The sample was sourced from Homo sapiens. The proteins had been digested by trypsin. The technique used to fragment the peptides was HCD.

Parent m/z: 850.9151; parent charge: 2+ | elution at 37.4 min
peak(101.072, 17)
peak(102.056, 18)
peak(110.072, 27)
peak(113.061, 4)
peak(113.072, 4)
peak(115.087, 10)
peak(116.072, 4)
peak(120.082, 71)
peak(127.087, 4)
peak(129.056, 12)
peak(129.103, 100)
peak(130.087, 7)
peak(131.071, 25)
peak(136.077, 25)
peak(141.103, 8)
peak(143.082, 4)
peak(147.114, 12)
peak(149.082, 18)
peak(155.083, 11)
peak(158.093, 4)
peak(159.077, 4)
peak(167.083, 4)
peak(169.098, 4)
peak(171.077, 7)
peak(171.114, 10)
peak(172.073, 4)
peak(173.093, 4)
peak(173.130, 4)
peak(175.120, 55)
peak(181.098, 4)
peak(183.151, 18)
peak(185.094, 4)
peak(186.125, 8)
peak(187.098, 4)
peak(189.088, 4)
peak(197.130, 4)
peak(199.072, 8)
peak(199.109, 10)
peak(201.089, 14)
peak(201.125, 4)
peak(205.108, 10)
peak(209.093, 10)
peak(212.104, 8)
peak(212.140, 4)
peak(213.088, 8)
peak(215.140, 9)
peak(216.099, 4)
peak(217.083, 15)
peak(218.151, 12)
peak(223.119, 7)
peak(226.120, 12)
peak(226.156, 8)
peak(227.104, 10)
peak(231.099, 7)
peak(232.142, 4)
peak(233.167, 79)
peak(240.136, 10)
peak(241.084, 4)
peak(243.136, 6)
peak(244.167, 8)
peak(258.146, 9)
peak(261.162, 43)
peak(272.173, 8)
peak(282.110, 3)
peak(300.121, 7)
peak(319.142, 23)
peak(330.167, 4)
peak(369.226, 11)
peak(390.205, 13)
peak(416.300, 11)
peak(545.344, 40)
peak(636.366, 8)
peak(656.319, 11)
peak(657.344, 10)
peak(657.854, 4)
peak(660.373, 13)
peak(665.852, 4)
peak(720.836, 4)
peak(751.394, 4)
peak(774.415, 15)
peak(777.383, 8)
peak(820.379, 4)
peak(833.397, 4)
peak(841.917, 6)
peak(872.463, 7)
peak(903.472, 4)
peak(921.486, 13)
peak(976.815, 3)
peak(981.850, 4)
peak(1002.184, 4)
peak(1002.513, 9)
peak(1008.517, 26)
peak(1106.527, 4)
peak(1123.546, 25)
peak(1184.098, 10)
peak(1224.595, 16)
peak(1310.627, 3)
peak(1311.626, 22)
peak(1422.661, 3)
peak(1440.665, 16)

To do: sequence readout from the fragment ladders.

With a charge of 2+, the precursor at m/z 850.9151 amounts to 1699.816 Da as a neutral molecule.

Stepping through the y ions from the C-terminus, beginning from water plus a proton (19.018):
y1 175.120: +156.102 = R
y3 416.300: +241.180 = a gap that may be K + L/I (this step gives no order)
y4 545.344: +129.044 = E
y5 660.373: +115.029 = a gap consistent with D
y6 774.415: +114.042 = N
y7 921.486: +147.071 = F
y8 1008.517: +87.031 = S
y9 1123.546: +115.029 = D
y10 1224.595: +101.049 = T
y11 1311.626: +87.031 = S
y12 1440.665: +129.039 = E
From the end of the y ladder to the whole peptide (MH+): 260.16 = a gap that may be F + L/I (this step gives no order)

b series, N-terminal residue first, counted from a proton (1.007):
b2 261.162: +260.155 = a gap that may be F + L/I (this step gives no order)
b3 390.205: +129.043 = E

What the steps support is (260.155 Da)ESTDSFN(115.029 Da)E(241.180 Da)R; they leave the rest open.

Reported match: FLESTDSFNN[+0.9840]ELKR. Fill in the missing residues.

The gap of 260.155 is FL, calculated 260.152.
The gap of 115.029 is N[+0.9840], calculated 115.027.
The gap of 241.180 is LK, calculated 241.179.
The peptide's calculated mass is 1699.805 Da.

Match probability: 99%
Peak identities:
233.167 a2+
120.082 imm F
175.120 y1+
261.162 b2+
545.344 y4+
1008.517 y8+
1123.546 y9+
1311.626 y11+
102.056 imm E
1440.665 y12+
1224.595 y10+
217.083 ES internal
774.415 y6+
390.205 b3+
921.486 y7+
660.373 y5+
416.300 y3+
656.319 y11++
215.140 LE-CO internal
199.072 ES-H2O internal
777.383 y13++
171.077 ST-H2O internal
243.136 LE internal
841.917 prec-H2O++
720.836 y12++
330.167 LES internal
189.088 ST internal
158.093 y1-NH3+
1106.527 y9-NH3+
903.472 y7-H2O+
1422.661 y12-H2O+